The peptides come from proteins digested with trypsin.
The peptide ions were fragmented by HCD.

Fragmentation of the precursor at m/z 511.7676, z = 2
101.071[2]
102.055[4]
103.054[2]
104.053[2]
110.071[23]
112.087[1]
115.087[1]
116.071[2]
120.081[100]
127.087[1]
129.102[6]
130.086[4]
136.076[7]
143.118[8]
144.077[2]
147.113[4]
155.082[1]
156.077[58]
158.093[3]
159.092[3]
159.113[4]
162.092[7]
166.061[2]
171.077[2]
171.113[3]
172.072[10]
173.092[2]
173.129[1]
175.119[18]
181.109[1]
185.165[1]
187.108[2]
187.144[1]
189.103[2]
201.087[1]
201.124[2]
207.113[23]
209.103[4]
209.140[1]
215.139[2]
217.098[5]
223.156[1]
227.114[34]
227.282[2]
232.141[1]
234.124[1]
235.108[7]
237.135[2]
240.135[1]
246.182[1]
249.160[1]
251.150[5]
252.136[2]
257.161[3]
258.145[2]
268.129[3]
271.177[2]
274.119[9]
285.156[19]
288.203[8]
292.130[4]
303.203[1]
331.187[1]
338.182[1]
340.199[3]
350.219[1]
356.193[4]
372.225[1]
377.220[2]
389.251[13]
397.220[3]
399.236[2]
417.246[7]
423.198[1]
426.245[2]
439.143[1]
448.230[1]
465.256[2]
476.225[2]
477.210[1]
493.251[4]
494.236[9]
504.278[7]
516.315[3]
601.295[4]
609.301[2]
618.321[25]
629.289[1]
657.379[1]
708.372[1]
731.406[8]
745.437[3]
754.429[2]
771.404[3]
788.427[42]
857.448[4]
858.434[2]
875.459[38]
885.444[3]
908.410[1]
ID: FSGLNDTIR
Assignment confidence: 99%
Formula: C44H71N13O15 | Calculated mass: 1021.5193 Da | Bond coverage: 8 of 8 | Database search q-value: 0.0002 | Order not shown by the fragments: none
Annotated peaks: 112.087: immonium R-NH3 | 120.081: immonium F | 143.118: GL-CO internal | 158.093: y1-NH3 | 171.113: GL internal | 175.119: y1 | 187.144: TI-CO internal | 207.113: a2 | 215.139: TI internal | 217.098: b2-H2O | 235.108: b2 | 240.135: SGL-H2O internal | 258.145: SGL internal | 271.177: y2-NH3 | 274.119: b3-H2O | 285.156: GLN internal | 288.203: y2 | 292.130: b3 | 372.225: y3-NH3 | 389.251: y3 | 504.278: y4 | 601.295: y5-NH3 | 618.321: y5 | 731.406: y6 | 771.404: y7-NH3 | 788.427: y7 | 857.448: y8-H2O | 858.434: y8-NH3 | 875.459: y8